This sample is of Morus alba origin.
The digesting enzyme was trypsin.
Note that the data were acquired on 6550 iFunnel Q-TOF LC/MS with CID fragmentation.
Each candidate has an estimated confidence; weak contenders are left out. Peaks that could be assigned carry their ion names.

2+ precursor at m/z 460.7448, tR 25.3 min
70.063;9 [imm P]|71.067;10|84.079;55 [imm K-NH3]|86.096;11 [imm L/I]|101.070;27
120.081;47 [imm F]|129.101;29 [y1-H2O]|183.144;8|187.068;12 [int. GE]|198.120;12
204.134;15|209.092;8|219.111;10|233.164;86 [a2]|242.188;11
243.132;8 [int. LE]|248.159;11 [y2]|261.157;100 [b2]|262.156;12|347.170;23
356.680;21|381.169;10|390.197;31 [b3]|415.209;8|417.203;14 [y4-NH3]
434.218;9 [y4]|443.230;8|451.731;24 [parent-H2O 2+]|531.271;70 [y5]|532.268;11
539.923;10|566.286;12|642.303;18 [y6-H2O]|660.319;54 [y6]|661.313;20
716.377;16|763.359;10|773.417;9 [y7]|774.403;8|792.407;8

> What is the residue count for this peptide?
8 residues.

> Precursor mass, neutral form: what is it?
919.475 Da, where the mass equals 2 times (m/z − 1.00728).

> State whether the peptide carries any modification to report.
No, none.

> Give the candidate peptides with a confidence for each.
FLEPGETK
Estimated probability: 90%